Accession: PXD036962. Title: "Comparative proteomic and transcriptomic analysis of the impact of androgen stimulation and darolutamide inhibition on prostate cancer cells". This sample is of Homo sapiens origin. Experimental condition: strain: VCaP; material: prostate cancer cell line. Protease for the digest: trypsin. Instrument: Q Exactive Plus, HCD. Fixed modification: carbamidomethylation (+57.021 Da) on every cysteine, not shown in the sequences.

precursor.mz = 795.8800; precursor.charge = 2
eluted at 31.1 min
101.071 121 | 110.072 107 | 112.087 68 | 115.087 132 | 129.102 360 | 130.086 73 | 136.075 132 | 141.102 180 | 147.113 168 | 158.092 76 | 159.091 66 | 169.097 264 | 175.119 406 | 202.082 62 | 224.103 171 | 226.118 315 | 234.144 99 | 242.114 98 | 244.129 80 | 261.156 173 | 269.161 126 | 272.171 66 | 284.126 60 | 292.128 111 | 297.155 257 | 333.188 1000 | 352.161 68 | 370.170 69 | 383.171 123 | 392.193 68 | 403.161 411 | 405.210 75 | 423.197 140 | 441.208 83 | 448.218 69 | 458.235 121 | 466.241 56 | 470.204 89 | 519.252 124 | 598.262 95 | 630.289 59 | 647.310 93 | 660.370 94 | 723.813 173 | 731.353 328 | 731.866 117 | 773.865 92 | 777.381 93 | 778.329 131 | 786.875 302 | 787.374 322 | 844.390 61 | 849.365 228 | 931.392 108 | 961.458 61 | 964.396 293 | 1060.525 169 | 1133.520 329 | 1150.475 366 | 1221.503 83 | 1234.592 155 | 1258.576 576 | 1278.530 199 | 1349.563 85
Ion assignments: y1 +R (175.119), y3 +GT (333.188), y4 +D (448.218), y6 +IV (660.370), y10 (1133.520), y13(2+) +TAR (731.353), b4 (458.235), b8 (931.392), b11 +IVD (1258.576), y1-17 (158.092), b3-18 (284.126), b4-17 (441.208), parent-18(2+) (786.875), parent-17(2+) (787.374), immonium R-17 (112.087)
Proposed peptide: ETARPSCEIVDGTR - fairly high
Modified residues: only the fixed ones
Calculated monoisotopic mass: 1589.7468 Da
Backbone bonds with an ion: 6 of 13
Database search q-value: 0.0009
From protein: Golgi-specific brefeldin A-resistance guanine nucleotide exchange factor 1 (GBF1, Q92538)
Position in protein: 608-621
Observed mass: 1589.745 Da